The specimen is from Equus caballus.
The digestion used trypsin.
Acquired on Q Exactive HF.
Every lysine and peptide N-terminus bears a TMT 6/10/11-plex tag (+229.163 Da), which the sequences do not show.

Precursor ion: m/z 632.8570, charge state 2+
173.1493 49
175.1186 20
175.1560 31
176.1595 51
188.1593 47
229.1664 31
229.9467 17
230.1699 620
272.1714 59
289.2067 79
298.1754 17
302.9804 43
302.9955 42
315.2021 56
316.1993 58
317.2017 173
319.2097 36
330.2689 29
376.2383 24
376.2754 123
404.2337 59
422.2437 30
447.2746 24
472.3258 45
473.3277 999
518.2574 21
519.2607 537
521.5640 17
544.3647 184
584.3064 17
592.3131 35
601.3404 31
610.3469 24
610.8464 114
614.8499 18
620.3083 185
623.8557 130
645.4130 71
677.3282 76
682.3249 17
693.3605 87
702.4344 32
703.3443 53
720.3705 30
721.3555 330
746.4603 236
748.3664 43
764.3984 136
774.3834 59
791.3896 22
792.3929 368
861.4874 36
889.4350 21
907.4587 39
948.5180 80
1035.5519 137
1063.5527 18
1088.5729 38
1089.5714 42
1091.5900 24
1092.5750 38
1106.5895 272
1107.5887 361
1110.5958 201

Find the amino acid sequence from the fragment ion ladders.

Precursor m/z 632.8570 at 2+ works out to 1263.699 Da neutral mass.

y ladder as read from the C-terminus, with water plus a proton (19.018) as the base:
y1 376.2754: +357.2576 = K(+229.16)
y2 473.3277: +97.0523 = P
y3 544.3647: +71.0370 = A
y4 645.4130: +101.0483 = T
y5 746.4603: +101.0473 = T
y6 861.4874: +115.0271 = D
y7 948.5180: +87.0306 = S
Last y ion to whole peptide (MH+): 316.19 = S with the terminal +229.16

b ions read from the N-terminal end; the starting point is a proton (1.007):
b1 317.2017: +316.1944 = S with the terminal +229.16
b2 404.2337: +87.0320 = S
b3 519.2607: +115.0270 = D
b4 620.3083: +101.0476 = T
b5 721.3555: +101.0472 = T
b6 792.3929: +71.0374 = A
From: last b ion; to: whole peptide (MH+ - H2O); difference: 454.30 = a gap consistent with K(+229.16) + P

Spectrum assigned to SSDTTAPK (calc. 1263.708 Da).

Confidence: very high
Peak assignments: 473.3277 = y2 | 230.1699 = tag ion | 519.2607 = b3 | 792.3929 = b6 | 721.3555 = b5 | 746.4603 = y5 | 620.3083 = b4 | 544.3647 = y3 | 317.2017 = b1 | 764.3984 = a6 | 623.8557 = p-H2O^2 | 376.2754 = y1 | 693.3605 = a5 | 948.5180 = y7 | 289.2067 = a1 | 645.4130 = y4 | 774.3834 = b6-H2O | 404.2337 = b2 | 703.3443 = b5-H2O | 861.4874 = y6 | 592.3131 = a4 | 422.2437 = y6-H2O^2 | 376.2383 = a2